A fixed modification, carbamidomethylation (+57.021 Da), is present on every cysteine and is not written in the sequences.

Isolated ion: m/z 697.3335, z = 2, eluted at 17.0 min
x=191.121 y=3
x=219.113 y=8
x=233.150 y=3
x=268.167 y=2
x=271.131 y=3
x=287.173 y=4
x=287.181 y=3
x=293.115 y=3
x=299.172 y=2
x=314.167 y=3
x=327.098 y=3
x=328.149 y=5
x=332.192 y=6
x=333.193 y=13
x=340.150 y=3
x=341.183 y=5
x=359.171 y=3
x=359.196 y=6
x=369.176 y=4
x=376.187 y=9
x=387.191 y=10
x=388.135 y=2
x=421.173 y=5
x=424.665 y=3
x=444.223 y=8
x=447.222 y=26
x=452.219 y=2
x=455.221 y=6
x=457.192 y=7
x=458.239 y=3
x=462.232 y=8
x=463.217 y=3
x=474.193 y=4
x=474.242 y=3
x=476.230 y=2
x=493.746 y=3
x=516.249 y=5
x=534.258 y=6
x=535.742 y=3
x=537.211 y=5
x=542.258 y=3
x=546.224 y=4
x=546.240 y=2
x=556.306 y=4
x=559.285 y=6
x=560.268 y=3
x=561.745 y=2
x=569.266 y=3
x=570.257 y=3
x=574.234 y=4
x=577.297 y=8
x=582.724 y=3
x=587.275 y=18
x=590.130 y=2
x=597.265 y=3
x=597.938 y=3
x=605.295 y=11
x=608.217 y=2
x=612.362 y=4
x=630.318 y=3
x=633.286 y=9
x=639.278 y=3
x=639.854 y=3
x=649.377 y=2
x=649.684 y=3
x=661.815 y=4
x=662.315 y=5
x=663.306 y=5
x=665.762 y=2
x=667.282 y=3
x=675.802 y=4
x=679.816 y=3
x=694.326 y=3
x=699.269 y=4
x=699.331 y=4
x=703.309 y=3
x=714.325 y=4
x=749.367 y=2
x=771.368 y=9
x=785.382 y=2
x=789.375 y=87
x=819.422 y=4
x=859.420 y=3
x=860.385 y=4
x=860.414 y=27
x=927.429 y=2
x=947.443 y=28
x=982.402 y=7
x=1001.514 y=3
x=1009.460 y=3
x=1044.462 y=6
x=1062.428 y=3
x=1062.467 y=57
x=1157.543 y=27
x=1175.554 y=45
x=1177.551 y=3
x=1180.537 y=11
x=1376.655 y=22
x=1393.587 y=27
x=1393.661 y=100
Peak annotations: 333.193: y2 +WK; 462.232: y3 +E; 789.375: y6 +PTE; 860.414: y7 +A; 947.443: y8 +S; 1062.467: y9 +D; 1175.554: y10 +I; 661.815: y11^2+ +F; 219.113: b2 +AF; 332.192: b3 +I; 447.222: b4 +D; 534.258: b5 +S; 605.295: b6 +A; 444.223: y3-18; 771.368: y6-18; 1044.462: y9-18; 1157.543: y10-18; 516.249: b5-18; 587.275: b6-18; 785.382: b8-18; 191.121: a2; 577.297: a6; 1393.661: precursor; 328.149: internal PTE; 376.187: internal FID; 457.192: internal PTEE; 463.217: internal FIDS; 662.315: y11^2+ isotope
Best match: AFIDSAPTEEWK [almost certain]
Theoretical neutral mass: 1392.6561 Da
Mass error: -2.7 ppm
From protein: Ancillary SecYEG translocon subunit/Cell division coordinator CpoB TPR domain-containing protein (Amuc_1056, B2UQZ7)
Protein positions: 133-144
Taxon: Akkermansia muciniphila
Precursor neutral mass: 1392.652 Da
Order not fixed by the main ion series: P7-E9, W11-K12

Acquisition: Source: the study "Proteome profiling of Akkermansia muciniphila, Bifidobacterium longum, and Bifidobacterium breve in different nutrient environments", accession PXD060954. The sample originates from Akkermansia muciniphila ATCC BAA-835. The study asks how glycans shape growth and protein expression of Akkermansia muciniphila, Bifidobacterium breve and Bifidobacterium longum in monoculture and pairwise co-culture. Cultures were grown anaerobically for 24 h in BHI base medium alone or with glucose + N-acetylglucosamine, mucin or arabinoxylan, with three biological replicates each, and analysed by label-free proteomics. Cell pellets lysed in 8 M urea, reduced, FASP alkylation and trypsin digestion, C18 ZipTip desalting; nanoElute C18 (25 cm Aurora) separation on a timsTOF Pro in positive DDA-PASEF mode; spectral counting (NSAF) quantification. The sample: strain: ATCC BAA-835; treatment: monoculture; medium: BHI base medium; material: cell pellet; time: 24 h. Proteins were digested with trypsin. The experiment used timsTOF Pro as its mass spectrometer.